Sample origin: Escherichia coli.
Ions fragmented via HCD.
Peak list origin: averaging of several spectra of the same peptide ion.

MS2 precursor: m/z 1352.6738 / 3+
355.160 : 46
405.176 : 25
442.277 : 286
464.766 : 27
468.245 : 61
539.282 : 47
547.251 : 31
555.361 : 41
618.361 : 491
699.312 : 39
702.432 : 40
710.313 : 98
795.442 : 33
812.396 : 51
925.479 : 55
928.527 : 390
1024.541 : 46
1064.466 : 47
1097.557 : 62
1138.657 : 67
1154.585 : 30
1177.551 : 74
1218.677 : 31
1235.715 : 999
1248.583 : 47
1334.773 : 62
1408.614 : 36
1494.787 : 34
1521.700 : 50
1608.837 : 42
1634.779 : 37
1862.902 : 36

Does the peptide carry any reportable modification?
Yes, it is modified: carbamidomethylation on C12, oxidation on M22 and carbamidomethylation on C24.

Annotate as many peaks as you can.
442.277: y4, 555.361: y5, 702.432: y6, 928.527: y8, 464.766: y8(2+), 1138.657: y10, 1235.715: y11, 618.361: y11(2+), 1334.773: y12, 1494.787: y13, 1608.837: y14, 1097.557: y20(2+), 547.251: b5, 710.313: b6, 1064.466: b9, 1177.551: b10, 1248.583: b11, 1408.614: b12, 1521.700: b13, 1634.779: b14, 1862.902: b16, 1218.677: y11-NH3, 355.160: PQE internal, 405.176: FEQ internal, 468.245: PQEI internal, 539.282: PQEIA internal, 699.312: PQEIAC[Carbamidomethyl] internal

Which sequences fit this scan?
AAFEQYPQEIAC[Carbamidomethyl]IIVEPVAGNM[Oxidation]NC[Carbamidomethyl]VPPLPEFLPGLR (prob. 99%)

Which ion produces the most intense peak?
The peak at m/z 1235.715 is y11: the last 11 residues (PPLPEFLPGLR), charge 1+.

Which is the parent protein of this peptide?
Glutamate-1-semialdehyde 2,1-aminomutase (hemL, P23893), residues 189 to 224.

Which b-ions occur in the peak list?
b5, b6, b9, b10, b11, b12, b13, b14 and b16.

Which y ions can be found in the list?
y4, y5, y6, y8, y10, y11, y12, y13, y14 and y20.